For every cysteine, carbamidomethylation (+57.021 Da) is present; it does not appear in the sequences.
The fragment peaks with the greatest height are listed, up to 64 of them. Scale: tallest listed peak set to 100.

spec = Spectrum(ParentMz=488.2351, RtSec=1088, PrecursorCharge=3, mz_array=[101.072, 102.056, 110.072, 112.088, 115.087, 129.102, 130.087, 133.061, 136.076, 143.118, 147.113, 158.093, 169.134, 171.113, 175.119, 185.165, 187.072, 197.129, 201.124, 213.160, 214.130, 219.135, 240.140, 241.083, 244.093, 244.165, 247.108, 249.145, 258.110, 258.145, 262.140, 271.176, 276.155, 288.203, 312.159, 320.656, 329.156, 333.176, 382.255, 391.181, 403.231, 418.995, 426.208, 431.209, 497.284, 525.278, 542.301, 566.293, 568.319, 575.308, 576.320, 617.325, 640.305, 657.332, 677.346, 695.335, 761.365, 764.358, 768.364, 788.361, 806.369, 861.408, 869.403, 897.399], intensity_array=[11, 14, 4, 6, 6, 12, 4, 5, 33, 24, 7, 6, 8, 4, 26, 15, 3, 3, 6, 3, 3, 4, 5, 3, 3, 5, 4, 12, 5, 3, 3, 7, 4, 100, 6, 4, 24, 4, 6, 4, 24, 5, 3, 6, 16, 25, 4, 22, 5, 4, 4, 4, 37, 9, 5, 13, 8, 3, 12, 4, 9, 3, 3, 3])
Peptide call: DGRPVDQEYDLR (99%)
Mods: none | Formula: C61H95N19O23 | Bonds covered: 9 of 11 | Order not fixed by the main ion series: D1-R3
Fragment annotation:
ion	m/z
y2+	288.203
b6+	640.305
imm Y	136.076
y1+	175.119
b5+	525.278
b3+	329.156
y3+	403.231
y4+	566.293
a5+	497.284
imm E	102.056
y5+	695.335
b7+	768.364
imm Q	101.072
y6-NH3+	806.369
internal-PV-CO	169.134
y2-NH3+	271.176
imm R-NH3	112.088
y1-NH3+	158.093
internal-QE	258.110
b6++	320.656
b4+	426.208
b8+	897.399
internal-PV	197.129
internal-DQ	244.093
internal-GR	214.130

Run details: The sample was obtained from Methylomonas sp. Sample conditions: strain: DH-1; material: cells; medium: nitrate mineral salts medium with 20% methane. Protease: trypsin. How were the spectra acquired? On Q Exactive Plus, using HCD.